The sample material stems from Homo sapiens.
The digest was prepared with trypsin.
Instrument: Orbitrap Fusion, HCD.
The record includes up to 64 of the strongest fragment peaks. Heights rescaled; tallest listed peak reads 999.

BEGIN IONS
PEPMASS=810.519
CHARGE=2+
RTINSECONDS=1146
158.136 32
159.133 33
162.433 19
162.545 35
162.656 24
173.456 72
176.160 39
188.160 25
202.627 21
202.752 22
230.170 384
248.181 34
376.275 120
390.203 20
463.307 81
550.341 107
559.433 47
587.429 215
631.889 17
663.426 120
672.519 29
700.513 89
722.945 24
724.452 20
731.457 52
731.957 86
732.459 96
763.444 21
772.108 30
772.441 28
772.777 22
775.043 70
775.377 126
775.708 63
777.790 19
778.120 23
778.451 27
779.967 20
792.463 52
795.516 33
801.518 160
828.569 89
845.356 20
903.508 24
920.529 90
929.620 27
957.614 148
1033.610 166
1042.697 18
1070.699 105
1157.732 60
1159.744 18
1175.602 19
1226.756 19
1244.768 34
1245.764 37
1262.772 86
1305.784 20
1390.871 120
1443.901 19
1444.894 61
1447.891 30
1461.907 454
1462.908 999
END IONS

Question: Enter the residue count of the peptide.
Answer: 8 residues long.

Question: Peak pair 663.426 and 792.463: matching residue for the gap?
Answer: Delta = 129.037; match: glutamate (E) (residue mass 129.043).

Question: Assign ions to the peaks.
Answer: 230.170 cleaved tag | 376.275 y(1) | 463.307 y(2) | 550.341 y(3) | 559.433 a(1) | 587.429 b(1) | 663.426 y(4) | 672.519 a(2) | 700.513 b(2) | 792.463 y(5) | 801.518 parent-H2O(2+) | 828.569 b(3) | 903.508 y(6)-NH3 | 920.529 y(6) | 929.620 a(4) | 957.614 b(4) | 1033.610 y(7) | 1042.697 a(5) | 1070.699 b(5) | 1157.732 b(6) | 1226.756 b(7)-H2O | 1244.768 b(7) | 1245.764 b(7)+i

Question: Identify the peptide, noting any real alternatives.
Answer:
1. (tmt)-K(tmt)LQELSSK(tmt) | very high

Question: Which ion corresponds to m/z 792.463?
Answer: Ion: y(5). m/z: 792.463. Corresponds to the last 5 residues (ELSSK), charge 1+.

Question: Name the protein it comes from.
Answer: Fatty acid synthase (FASN, P49327), residues 2186 to 2193.

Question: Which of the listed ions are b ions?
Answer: b1, b2, b3, b4, b5, b6 and b7.

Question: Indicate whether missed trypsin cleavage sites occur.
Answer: 1, after K1.